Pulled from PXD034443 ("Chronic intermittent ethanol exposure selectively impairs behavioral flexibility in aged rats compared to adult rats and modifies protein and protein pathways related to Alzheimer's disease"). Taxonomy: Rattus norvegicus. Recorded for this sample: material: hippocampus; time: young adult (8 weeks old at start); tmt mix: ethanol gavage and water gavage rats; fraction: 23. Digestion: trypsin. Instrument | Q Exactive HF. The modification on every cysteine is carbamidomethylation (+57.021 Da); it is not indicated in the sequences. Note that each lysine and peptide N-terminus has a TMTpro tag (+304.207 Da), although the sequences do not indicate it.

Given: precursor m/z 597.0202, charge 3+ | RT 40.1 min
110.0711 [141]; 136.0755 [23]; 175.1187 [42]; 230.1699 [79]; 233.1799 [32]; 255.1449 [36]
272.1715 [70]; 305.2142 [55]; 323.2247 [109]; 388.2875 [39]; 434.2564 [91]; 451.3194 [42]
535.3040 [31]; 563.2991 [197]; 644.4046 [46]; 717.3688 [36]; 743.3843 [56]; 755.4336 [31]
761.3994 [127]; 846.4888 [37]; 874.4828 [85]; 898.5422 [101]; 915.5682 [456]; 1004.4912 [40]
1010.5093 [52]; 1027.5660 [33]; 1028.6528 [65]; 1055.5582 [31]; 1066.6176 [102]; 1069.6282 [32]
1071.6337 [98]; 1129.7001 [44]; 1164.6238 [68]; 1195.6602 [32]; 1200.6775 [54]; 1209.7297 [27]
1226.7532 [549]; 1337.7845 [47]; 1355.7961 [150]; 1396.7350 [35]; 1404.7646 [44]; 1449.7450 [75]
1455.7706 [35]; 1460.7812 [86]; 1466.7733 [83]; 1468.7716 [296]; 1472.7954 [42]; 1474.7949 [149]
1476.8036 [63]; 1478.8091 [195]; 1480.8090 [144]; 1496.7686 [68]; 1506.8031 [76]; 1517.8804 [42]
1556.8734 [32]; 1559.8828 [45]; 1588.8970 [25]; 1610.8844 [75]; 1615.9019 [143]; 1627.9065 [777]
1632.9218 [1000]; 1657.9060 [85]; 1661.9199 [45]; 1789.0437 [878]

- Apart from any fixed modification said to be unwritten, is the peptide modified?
  No, nothing to report.

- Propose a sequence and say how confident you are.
  EEPTLPNKPR
Probability: 99%

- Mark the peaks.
  175.1187: y1, 255.1449: y2-NH3, 272.1715: y2, 305.2142: tag ion, 434.2564: b1, 535.3040: a2, 563.2991: b2, 644.4046: int PNK, 743.3843: b4-H2O, 761.3994: b4, 846.4888: a5, 874.4828: b5, 898.5422: y5-NH3, 915.5682: y5, 1028.6528: y6, 1129.7001: y7, 1209.7297: y8-NH3, 1226.7532: y8, 1337.7845: y9-H2O, 1355.7961: y9, 1517.8804: b8, 1789.0437: prec

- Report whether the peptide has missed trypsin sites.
  The peptide contains none.